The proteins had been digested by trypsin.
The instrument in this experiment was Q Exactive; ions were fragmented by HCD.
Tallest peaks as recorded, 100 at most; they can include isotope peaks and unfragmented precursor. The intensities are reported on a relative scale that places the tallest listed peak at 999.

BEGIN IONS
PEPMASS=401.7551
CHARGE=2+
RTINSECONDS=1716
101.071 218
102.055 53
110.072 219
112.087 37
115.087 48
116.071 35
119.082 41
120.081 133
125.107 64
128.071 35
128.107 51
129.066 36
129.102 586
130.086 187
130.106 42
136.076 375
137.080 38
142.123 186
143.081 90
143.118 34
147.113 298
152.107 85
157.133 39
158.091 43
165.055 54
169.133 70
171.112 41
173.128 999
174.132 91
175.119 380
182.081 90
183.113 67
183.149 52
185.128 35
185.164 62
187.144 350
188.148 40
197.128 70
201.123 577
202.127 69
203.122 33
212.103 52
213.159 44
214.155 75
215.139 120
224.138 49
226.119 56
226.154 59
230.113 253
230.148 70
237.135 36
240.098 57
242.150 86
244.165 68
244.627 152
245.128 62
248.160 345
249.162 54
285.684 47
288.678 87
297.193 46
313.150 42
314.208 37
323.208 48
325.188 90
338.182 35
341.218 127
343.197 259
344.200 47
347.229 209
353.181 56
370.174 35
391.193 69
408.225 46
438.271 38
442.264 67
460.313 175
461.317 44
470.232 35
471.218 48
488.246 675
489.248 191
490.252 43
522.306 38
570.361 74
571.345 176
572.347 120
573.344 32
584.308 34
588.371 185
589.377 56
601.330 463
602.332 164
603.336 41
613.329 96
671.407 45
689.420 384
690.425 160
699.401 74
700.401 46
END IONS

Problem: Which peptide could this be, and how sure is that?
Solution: LTQLVTK
Confidence: almost certain, 99%

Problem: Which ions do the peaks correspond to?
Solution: y1+ 147.113 | y2+ 248.160 | y3+ 347.229 | y4+ 460.313 | y5+ 588.371 | y6+ 689.420 | b2+ 215.139 | b3+ 343.197 | y1-H2O+ 129.102 | y1-NH3+ 130.086 | y2-H2O+ 230.148 | y5-H2O+ 570.361 | y5-NH3+ 571.345 | y5-H2O++ 285.684 | y6-H2O+ 671.407 | b2-H2O+ 197.128 | b3-H2O+ 325.188 | b4-H2O+ 438.271 | a2+ 187.144 | internal LVT 314.208 | internal QLV 341.218 | internal TQLV 442.264 | imm. Q 101.071 | y1-H2O+ isotope 130.106 | a2+ isotope 188.148 | y2+ isotope 249.162 | b3+ isotope 344.200 | y4+ isotope 461.317 | y5-NH3+ isotope 572.347 | y5+ isotope 589.377 | y6+ isotope 690.425